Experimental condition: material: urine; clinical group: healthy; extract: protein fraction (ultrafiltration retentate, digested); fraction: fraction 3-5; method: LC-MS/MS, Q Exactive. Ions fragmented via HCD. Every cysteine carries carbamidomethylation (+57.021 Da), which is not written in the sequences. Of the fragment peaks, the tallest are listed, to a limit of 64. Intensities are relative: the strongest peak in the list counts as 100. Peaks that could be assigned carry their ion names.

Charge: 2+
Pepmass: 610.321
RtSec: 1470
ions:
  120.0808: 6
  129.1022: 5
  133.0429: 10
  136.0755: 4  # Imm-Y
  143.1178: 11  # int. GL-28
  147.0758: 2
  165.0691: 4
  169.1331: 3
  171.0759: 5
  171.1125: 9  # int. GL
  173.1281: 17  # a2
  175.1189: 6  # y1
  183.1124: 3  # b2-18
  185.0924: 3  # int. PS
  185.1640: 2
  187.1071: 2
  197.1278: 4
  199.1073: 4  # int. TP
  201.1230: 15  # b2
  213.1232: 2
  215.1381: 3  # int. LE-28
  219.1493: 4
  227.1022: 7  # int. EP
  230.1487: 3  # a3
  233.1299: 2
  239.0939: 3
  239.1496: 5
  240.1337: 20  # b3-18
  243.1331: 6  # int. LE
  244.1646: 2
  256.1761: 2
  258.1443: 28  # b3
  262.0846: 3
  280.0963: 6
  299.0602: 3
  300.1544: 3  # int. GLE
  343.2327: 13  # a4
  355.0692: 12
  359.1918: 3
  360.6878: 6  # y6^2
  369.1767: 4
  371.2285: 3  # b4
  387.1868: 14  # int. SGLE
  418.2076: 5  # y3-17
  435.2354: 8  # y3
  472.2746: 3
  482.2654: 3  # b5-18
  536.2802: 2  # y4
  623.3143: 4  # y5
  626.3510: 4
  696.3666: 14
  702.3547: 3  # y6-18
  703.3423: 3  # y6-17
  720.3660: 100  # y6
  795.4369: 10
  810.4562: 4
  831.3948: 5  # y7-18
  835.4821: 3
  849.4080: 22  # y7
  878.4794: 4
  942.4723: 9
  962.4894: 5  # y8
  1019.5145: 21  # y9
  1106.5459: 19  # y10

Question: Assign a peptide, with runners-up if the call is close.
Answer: ISGLEPSTPYR
Assignment confidence: 99%